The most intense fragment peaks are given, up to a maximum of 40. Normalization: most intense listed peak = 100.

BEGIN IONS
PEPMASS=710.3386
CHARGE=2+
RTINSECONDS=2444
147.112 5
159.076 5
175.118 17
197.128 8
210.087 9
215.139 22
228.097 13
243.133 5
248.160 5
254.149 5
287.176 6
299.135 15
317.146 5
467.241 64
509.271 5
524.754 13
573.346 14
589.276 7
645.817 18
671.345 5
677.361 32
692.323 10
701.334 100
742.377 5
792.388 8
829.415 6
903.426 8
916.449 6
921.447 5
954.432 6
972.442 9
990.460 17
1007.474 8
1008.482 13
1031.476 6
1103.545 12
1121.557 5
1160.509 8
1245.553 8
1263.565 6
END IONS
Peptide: EIEDSSADELRR
Estimated probability: 99%
Other candidates: nothing close
Formula: C56H94N18O25
Calculated mass: 1418.6638 Da
Error: -0.8 ppm
Backbone bonds with an ion: 6 of 11
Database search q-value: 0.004
Peptide ends: one end was not made by the enzyme
Residues the ladder does not order: S5-D8, E9-R11
Assigned peaks: y1 +R = 175.118; y4 +ELR = 573.346; y8 2+ = 467.241; y9 2+ +D = 524.754; y10 2+ +E = 589.276; y11 2+ +I = 645.817; b2 +EI = 243.133; b11 = 1245.553; y5-NH3 = 671.345; y6-NH3 = 742.377; y7-NH3 = 829.415; y8-NH3 = 916.449; y9-NH3 = 1031.476; y10-NH3 = 1160.509; a2 = 215.139; p-H2O 2+ = 701.334; internal-SA = 159.076

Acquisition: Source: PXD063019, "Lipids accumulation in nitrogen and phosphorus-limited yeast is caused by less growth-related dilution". The study's record names Yarrowia lipolytica and Rhodotorula toruloides. Sample details: strain: IFO0880; material: cells; method: label-free data-dependent acquisition, Orbitrap Fusion Lumos. The protein sample was treated with trypsin for digestion. The method of fragmentation was HCD.